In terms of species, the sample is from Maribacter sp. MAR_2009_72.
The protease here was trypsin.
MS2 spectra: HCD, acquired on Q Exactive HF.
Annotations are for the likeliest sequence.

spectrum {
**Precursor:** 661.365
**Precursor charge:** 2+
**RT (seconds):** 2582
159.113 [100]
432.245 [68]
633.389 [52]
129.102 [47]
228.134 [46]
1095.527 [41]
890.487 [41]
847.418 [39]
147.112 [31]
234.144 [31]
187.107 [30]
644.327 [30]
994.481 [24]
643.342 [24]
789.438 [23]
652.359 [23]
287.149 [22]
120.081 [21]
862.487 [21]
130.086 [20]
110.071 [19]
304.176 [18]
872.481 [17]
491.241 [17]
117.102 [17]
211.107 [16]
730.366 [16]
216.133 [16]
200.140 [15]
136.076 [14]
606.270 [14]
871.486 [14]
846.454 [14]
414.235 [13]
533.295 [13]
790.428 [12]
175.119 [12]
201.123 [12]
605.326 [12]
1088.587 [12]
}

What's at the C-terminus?
Lysine, symbol K.

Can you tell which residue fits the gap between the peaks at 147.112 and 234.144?
Peak-to-peak difference 87.032; matches serine (S), residue mass 87.032.

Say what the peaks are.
[(147.112, "y1 +K"), (234.144, "y2 +S"), (432.245, "y4 +PT"), (533.295, "y5 +T"), (871.486, "y8 +PLQ"), (304.176, "b2 +FR"), (789.438, "b6"), (890.487, "b7 +T"), (1088.587, "b9 +PT"), (129.102, "y1-H2O"), (130.086, "y1-NH3"), (216.133, "y2-H2O"), (414.235, "y4-H2O"), (643.342, "y6-H2O"), (644.327, "y6-NH3"), (287.149, "b2-NH3"), (872.481, "b7-H2O"), (862.487, "a7"), (652.359, "parent-H2O²⁺"), (120.081, "imm F")]

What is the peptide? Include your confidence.
1) FRFPLQTPTSK [very high]

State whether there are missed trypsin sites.
1; cleavage was missed after R2.

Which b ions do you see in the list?
b2, b6, b7 and b9.

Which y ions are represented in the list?
y1, y2, y4, y5 and y8.

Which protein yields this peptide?
asparagine synthase (glutamine-hydrolyzing) (SAMN05192540_2099, A0A1H4NY96, Maribacter dokdonensis), residues 483 to 493 (not unique: other genes encoding it, 1).